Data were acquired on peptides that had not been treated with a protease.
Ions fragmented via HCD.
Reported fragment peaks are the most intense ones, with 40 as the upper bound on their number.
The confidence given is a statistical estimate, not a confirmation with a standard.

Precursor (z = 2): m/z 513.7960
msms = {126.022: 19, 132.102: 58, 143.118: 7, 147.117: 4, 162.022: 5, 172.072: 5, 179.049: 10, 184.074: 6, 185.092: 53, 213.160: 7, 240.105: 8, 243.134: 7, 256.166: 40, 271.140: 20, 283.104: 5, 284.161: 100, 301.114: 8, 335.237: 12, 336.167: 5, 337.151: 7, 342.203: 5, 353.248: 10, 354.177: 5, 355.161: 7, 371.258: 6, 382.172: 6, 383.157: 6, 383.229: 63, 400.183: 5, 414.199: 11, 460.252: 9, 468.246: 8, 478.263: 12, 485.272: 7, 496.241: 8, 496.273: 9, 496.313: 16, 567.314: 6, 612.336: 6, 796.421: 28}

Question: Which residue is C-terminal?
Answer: Leucine or isoleucine, symbol L/I.

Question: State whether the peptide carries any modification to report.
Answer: Yes. The peptide carries the following: acetylation on the N-terminus.

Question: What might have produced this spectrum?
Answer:
* [+42.0106]-AAVVLENGVL (confident)

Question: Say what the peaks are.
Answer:
y1: 132.102
b2: 185.092
b3: 284.161
b4: 383.229
b5: 496.313
b8: 796.421
y2-H2O: 213.160
a3: 256.166
int. NG: 172.072
int. LE: 243.134
int. NGV: 271.140
int. ENG-H2O: 283.104
int. ENG: 301.114
int. VLE: 342.203
int. ENGV: 400.183
int. LENG: 414.199

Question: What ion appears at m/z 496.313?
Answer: m/z 496.313 is b5: the first 5 residues (AAVVL), charge 1+.